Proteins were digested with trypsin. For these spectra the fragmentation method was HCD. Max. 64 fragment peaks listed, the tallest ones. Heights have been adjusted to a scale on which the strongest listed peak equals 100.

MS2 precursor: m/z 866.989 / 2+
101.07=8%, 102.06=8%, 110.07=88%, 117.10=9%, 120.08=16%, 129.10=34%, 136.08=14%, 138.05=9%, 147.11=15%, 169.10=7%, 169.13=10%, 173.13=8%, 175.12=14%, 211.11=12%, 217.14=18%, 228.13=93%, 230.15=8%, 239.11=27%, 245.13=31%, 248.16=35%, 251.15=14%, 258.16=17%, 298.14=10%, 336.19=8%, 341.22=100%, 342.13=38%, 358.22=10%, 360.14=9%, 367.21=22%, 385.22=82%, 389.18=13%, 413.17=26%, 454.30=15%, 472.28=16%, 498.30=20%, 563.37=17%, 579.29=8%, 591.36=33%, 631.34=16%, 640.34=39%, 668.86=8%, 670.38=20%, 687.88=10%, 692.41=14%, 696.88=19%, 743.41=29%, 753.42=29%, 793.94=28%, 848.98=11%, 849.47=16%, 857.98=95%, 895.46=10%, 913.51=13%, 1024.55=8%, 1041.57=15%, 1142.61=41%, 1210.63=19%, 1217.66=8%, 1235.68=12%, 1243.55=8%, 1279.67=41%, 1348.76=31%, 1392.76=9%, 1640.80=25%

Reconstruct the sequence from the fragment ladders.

Neutral mass 1731.963 Da (precursor m/z 866.989, 2+).

y ladder (C-terminus first), start = water + proton (19.018):
y1 147.11: +128.09 = K
y2 248.16: +101.05 = T
y3 385.22: +137.06 = H
y4 498.30: +113.08 = L/I
y 913.51: +415.21 = a stretch of undetermined residues
y 1041.57: +128.06 = Q
y 1142.61: +101.04 = T
y 1279.67: +137.06 = H
y 1392.76: +113.09 = L/I
Final y -> MH+: 340.21 = a stretch of undetermined residues

With a proton (1.007) as the starting point, the b ladder from the N-terminus reads:
b2 228.13: +227.12 = a gap (could be A + R, or L/I + N, or Q + V, in either order)
b3 341.22: +113.09 = L/I
b4 454.30: +113.08 = L/I
b5 591.36: +137.06 = H
b6 692.41: +101.05 = T
b 1235.68: +543.27 = a stretch of undetermined residues
b 1348.76: +113.08 = L/I
Difference between MH+ less water and the last b ion: 366.20 = a stretch of undetermined residues

So far the sequence reads (227.12 Da)LLHTQ(415.21 Da)LHTK, with masses in place of the unread parts. L = Leu or Ile.

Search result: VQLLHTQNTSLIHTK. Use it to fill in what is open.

- VQ: calculated 227.127, observed 227.12
- NTSL: calculated 415.207, observed 415.21
Total: 1731.963 Da calculated, 1731.963 Da from the precursor.

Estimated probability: 99%
Peaks accounted for:
immonium Q	101.07
immonium H	110.07
y1-H2O	129.10
y1	147.11
b2-NH3	211.11
b2	228.13
y2-H2O	230.15
int. HT	239.11
y2	248.16
int. LH	251.15
b3	341.22
y3-H2O	367.21
y3	385.22
b4	454.30
y4	498.30
a5	563.37
b5	591.36
y11-H2O²⁺	631.34
y11²⁺	640.34
y12-H2O²⁺	687.88
b6	692.41
y12²⁺	696.88
b13²⁺	743.41
y13²⁺	753.42
b14²⁺	793.94
precursor-H2O²⁺	857.98
y8	913.51
y9-NH3	1024.55
y9	1041.57
y10	1142.61
b11-H2O	1217.66
b11	1235.68
y11	1279.67
b12	1348.76
y12	1392.76